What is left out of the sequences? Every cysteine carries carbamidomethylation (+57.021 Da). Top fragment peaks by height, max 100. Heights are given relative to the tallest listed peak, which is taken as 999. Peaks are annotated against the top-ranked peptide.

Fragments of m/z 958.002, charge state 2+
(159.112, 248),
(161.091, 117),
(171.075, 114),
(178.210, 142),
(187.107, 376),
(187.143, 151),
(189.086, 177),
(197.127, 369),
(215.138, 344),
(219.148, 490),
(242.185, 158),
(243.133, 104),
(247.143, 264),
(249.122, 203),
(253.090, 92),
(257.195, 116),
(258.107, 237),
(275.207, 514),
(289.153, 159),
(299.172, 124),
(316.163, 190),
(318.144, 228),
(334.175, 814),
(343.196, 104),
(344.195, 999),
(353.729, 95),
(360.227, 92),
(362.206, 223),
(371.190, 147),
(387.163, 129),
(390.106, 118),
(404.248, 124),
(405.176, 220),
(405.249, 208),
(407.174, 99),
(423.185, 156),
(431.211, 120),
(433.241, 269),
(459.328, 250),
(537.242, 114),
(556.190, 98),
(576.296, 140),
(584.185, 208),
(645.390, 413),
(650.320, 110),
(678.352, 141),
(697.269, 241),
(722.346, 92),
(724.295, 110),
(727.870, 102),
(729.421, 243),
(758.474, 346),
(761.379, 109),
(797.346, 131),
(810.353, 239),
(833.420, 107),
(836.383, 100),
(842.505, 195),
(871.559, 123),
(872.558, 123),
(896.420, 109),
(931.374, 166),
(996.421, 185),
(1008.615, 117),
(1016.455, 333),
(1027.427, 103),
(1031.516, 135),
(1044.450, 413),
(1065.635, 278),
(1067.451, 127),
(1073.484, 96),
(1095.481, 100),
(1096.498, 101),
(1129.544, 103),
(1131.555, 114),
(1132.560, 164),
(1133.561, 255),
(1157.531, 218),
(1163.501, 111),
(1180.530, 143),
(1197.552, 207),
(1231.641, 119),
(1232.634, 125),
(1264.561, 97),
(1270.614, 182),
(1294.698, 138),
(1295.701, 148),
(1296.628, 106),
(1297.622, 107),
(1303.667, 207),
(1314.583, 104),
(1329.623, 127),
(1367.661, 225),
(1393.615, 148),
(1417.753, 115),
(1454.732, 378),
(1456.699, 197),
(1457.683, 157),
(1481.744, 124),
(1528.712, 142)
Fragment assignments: 275.21 y2 +KK; 459.33 y4 +AI; 645.39 y6 +AD; 758.47 y7 +I; 871.56 y8 +L; 1008.62 y9 +H; 1065.64 y10 +G; 1294.70 y12 +ND; 1454.73 y13 +C; 727.87 y13^2+; 215.14 b2 +IT; 362.21 b3 +F; 1044.45 b9; 1157.53 b10 +L; 1270.61 b11 +I; 257.20 y2-18; 197.13 b2-18; 344.20 b3-18; 1027.43 b9-17; 187.14 a2; 1016.46 a9; 1129.54 a10; 258.11 internal-ADA; 371.19 internal-IADA; 390.11 internal-CND; 407.17 internal-FVC; 872.56 y8 M+1; 1295.70 y12 M+1
Suggested sequence: ITFVCNDGHLIADAIKK
Conf.: 99%
Alternatives: none in contention
Mods: only the fixed ones; Calculated mass: 1914.0033 Da; Share of listed intensity explained: 37%; Backbone bonds with an ion: 11 of 16; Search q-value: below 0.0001; Species: Flavobacterium johnsoniae; Stretches of unproven order: I1-T2, N6-D7, A12-D13, A14-I15

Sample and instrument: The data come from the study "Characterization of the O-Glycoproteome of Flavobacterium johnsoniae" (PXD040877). The sample was obtained from Flavobacterium johnsoniae UW101. The sample: strain: UW101; material: soluble fraction; extract: SDS-PAGE gel bands, trypsin digest. Protease for the digest: trypsin. The spectra were recorded on Orbitrap Fusion Lumos.